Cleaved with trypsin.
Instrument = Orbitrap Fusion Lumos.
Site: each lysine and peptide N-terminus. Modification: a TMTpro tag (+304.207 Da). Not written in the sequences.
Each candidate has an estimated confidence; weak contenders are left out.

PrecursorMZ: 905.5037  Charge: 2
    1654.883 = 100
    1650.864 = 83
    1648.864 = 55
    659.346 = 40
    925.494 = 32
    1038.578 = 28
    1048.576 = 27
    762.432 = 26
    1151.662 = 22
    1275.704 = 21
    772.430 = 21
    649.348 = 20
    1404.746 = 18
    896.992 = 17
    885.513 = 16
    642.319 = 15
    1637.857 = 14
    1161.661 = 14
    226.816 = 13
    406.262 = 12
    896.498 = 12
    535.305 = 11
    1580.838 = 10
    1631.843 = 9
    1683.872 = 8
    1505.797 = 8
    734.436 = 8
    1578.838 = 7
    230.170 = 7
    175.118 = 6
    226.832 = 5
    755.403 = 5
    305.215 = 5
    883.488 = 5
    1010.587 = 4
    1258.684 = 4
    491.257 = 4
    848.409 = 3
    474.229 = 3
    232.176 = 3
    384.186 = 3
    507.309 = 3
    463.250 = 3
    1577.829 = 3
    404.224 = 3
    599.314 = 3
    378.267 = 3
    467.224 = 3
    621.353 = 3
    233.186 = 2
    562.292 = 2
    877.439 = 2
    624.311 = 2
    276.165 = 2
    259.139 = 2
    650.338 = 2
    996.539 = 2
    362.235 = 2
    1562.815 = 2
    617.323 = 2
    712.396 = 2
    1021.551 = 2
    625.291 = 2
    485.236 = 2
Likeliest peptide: TENLYILPASQTR [99%]
Theoretical neutral mass: 1808.9957 Da
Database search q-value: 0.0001
Annotation: {"175.118": "y1", "276.165": "y2", "404.224": "y3", "491.257": "y4", "562.292": "y5", "659.346": "y6", "772.430": "y7", "885.513": "y8", "1048.576": "y9", "1161.661": "y10", "1275.704": "y11", "1404.746": "y12", "406.262": "b1", "535.305": "b2", "649.348": "b3", "762.432": "b4", "925.494": "b5", "1038.578": "b6", "1151.662": "b7", "259.139": "y2-NH3", "474.229": "y4-NH3", "642.319": "y6-NH3", "755.403": "y7-NH3", "1258.684": "y11-NH3", "1021.551": "b6-NH3", "378.267": "a1", "507.309": "a2", "621.353": "a3", "734.436": "a4", "1010.587": "a6", "896.498": "prec-H2O++", "896.992": "prec-NH3++", "384.186": "int. PASQ", "485.236": "int. PASQT", "305.215": "whole tag"}